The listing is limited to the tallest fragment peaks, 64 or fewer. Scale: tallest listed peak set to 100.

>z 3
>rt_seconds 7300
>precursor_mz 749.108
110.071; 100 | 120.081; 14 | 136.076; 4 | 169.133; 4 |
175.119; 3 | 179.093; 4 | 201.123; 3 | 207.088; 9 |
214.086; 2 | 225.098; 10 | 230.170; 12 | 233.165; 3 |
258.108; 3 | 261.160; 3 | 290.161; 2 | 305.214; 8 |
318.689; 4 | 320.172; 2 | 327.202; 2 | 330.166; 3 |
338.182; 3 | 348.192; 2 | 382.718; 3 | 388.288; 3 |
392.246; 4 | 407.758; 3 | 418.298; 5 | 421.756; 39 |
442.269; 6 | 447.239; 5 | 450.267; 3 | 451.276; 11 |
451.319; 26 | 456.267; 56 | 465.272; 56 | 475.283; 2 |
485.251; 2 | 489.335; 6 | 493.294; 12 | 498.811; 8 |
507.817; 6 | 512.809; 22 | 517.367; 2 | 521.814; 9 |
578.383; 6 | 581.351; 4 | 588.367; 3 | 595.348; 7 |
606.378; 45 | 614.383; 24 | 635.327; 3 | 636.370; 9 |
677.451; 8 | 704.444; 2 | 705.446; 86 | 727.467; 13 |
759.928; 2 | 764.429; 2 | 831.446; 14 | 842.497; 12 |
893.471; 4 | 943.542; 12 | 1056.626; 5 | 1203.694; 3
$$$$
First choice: (tmtpro)-STLVHSLFLTDLYK(tmtpro) [0.99]
PTMs: a TMTpro tag on the N-terminus and a TMTpro tag on K14
Calculated mass: 2244.3015 Da
Intensity explained: 82%
Bonds covered: 12 of 13
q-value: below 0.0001
Protein's organism: Homo sapiens
Precursor neutral mass: 2244.302 Da
Fragment ions: 110.071 Imm-H | 120.081 Imm-F | 136.076 Imm-Y | 201.123 int(SL) | 207.088 int(HS-18) | 225.098 int(HS) | 233.165 int(LF-28) | 261.160 int(LF) | 305.214 tag ion | 320.172 int(HSL-18) | 330.166 int(LTD) | 338.182 int(HSL) | 348.192 int(SLF) | 392.246 b1 | 421.756 b5^2+ | 451.319 y1 | 456.267 b6-18^2+ | 465.272 b6^2+ | 475.283 b2-18 | 485.251 int(HSLF) | 493.294 b2 | 512.809 b7-18^2+ | 521.814 b7^2+ | 578.383 a3 | 588.367 b3-18 | 595.348 b8^2+ | 606.378 b3 | 614.383 y2 | 677.451 a4 | 705.446 b4 | 727.467 y3 | 759.928 b11^2+ | 842.497 b5 | 943.542 y5 | 1056.626 y6 | 1203.694 y7
Probable second peptide in the scan: (tmtpro)-LAM(ox)QEFM(ox)ILPVGAANFR, 3+, precursor 748.73. Ions: 175.119 y1 | 489.335 b2 | 635.327 y6 | 636.370 b3 | 764.429 b4 | 831.446 y8 | 893.471 b5

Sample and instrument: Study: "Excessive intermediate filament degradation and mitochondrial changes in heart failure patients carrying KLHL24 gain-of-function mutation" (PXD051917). Sample species: Homo sapiens. Cardiomyocytes were lysed in SDS, reduced, alkylated, digested with trypsin, labelled with TMTpro, pooled and split into 20 high-pH fractions. FFPE heart tissue was digested label-free. Both were run on nanoLC C18 with Orbitrap Exploris 480 DDA. Enzyme used for proteolysis: trypsin. Instrument used: Orbitrap Exploris 480. Fragmentation used: HCD.